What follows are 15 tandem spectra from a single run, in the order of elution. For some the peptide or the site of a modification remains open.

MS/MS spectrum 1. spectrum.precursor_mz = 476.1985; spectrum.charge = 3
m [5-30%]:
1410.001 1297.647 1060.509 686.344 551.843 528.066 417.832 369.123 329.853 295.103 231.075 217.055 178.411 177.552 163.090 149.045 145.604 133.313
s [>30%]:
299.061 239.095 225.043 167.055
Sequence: unknown

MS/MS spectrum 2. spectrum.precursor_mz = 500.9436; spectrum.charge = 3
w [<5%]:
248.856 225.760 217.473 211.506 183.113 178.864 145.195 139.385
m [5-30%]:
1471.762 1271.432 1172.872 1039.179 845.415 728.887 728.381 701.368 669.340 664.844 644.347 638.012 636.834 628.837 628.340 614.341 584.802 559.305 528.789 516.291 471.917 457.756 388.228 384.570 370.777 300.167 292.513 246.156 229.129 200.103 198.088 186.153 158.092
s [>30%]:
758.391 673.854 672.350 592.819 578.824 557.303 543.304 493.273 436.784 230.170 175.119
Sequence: no peptide assigned

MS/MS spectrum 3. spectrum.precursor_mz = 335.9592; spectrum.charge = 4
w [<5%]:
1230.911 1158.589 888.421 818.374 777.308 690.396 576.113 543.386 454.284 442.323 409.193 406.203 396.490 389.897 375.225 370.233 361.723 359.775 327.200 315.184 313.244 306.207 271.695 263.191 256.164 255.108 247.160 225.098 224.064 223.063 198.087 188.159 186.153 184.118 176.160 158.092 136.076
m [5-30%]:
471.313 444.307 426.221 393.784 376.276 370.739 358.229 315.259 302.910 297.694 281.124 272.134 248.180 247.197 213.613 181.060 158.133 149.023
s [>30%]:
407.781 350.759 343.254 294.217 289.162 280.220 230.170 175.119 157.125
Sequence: [TMT6plex]-K[TMT6plex]LNTHNR
Estimated probability: 95%
Matched peaks:
* 175.119 = y1
* 289.162 = y2
* 426.221 = y3
* 213.613 = y3++
* 294.217 = b1++
* 350.759 = b2++
* 407.781 = b3++
* 158.092 = y1-NH3
* 272.134 = y2-NH3
* 409.193 = y3-NH3
* 230.170 = tag ion

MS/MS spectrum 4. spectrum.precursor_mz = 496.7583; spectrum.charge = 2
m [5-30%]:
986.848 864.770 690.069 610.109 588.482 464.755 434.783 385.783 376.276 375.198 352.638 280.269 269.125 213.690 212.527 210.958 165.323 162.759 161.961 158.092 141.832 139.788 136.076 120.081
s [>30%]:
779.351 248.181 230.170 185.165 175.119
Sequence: unknown

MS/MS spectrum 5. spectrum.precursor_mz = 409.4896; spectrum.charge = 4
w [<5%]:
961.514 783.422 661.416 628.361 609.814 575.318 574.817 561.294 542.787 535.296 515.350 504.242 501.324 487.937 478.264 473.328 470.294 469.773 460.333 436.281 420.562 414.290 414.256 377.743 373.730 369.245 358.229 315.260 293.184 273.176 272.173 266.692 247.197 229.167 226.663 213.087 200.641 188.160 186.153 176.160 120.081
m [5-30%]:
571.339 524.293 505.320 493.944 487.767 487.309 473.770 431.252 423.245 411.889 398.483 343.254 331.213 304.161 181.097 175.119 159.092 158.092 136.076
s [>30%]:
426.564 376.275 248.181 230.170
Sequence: [TMT6plex]-RTTWAEERK[TMT6plex]
Estimated probability: 95%
Matched peaks:
* 376.275 = y1
* 266.692 = y2++
* 661.416 = y3
* 331.213 = y3++
* 431.252 = y5++
* 524.293 = y6++
* 574.817 = y7++
* 423.245 = b5++
* 487.767 = b6++
* 420.562 = b8+++
* 515.350 = y2-NH3
* 470.294 = b2-NH3
* 571.339 = b3-NH3
* 159.092 = imm W
* 230.170 = tag ion
* 575.318 = y7++ iso1

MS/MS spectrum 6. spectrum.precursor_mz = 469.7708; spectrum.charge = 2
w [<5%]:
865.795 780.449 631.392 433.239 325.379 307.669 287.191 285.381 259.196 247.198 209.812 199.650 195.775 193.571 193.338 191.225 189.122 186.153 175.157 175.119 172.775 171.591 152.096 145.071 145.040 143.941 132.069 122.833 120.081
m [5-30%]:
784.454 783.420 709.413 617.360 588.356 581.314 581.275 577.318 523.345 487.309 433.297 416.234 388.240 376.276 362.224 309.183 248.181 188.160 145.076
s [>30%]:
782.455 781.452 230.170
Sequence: unassigned

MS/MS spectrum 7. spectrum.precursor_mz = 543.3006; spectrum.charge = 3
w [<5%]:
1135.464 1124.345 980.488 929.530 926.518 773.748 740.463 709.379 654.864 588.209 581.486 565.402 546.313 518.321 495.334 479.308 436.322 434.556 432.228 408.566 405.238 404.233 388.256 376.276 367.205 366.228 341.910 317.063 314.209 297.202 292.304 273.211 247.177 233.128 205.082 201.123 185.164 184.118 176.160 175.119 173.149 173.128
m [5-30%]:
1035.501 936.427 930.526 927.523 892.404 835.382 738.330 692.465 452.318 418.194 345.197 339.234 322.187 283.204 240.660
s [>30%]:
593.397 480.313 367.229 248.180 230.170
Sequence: not identified

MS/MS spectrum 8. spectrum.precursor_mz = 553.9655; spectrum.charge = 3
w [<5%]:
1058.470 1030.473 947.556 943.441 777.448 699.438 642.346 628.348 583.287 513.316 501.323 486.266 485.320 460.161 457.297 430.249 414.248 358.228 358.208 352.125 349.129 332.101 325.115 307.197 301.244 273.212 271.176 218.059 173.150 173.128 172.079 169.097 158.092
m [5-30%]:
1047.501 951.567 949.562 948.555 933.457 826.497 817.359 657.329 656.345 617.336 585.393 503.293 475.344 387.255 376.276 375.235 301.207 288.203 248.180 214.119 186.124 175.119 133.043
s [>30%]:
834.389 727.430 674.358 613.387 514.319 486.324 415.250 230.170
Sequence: unassigned

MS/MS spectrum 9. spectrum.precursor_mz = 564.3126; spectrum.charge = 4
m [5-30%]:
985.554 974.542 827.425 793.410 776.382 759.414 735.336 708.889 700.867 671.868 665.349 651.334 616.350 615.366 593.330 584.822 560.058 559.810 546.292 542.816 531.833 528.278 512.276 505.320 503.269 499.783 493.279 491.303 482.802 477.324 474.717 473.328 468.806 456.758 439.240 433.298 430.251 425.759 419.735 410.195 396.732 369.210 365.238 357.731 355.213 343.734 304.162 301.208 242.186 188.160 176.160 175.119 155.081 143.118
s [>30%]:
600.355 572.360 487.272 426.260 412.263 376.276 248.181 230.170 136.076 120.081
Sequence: no reliable match

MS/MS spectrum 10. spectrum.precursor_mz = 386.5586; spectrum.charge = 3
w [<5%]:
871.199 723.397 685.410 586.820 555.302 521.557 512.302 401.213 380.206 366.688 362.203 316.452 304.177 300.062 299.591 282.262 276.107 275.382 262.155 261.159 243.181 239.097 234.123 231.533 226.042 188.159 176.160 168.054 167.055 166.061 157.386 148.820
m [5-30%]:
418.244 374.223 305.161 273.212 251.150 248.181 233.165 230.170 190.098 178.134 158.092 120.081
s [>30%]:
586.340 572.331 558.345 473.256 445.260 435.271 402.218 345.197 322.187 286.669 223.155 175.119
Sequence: no confident match

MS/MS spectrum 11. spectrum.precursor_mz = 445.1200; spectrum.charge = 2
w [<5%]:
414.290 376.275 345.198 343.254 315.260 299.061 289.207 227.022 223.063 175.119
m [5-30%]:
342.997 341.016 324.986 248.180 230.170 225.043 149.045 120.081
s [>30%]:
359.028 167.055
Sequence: none found

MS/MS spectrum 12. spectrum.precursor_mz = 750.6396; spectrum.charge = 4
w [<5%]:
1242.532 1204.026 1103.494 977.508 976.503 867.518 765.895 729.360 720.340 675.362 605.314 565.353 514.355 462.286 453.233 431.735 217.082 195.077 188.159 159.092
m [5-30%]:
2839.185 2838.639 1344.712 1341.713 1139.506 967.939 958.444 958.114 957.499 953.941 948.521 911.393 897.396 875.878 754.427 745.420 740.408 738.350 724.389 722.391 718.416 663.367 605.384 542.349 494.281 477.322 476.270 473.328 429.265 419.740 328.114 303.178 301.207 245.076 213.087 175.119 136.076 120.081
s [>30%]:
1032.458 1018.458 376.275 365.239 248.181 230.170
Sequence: unknown

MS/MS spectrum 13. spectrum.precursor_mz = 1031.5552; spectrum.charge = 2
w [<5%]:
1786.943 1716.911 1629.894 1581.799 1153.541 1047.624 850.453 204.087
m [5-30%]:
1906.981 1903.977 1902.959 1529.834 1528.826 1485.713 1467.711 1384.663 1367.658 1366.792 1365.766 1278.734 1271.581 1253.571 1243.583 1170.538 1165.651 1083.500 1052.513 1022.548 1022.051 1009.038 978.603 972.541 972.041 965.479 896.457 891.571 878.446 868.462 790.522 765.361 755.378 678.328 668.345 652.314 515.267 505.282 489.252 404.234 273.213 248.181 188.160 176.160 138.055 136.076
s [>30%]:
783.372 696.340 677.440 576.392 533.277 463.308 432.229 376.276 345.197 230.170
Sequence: none found

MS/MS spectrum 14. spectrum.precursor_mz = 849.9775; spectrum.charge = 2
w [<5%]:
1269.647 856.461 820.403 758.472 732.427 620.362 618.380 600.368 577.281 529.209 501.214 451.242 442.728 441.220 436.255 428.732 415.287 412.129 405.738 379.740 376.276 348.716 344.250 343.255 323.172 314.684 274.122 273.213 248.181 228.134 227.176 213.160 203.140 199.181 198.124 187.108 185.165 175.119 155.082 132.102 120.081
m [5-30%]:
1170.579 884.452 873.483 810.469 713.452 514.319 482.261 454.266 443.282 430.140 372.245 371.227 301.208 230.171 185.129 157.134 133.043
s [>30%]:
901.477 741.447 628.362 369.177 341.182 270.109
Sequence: not identified

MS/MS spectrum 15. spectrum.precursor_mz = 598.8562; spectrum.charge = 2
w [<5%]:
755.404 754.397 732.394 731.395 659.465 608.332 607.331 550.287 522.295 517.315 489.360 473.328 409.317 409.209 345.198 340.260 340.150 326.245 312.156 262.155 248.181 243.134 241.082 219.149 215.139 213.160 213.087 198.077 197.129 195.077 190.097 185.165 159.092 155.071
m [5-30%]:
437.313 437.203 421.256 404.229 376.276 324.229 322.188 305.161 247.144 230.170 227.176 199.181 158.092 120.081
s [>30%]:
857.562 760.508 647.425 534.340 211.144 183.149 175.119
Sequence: no reliable match

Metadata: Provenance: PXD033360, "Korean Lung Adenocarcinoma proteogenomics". Sample source (organism): Homo sapiens. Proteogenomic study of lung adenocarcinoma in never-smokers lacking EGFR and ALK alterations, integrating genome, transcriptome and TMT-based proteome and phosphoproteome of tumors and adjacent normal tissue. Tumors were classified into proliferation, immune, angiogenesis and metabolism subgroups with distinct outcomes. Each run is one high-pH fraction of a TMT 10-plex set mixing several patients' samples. For digestion, trypsin was used. MS/MS on Q Exactive, fragmentation by HCD.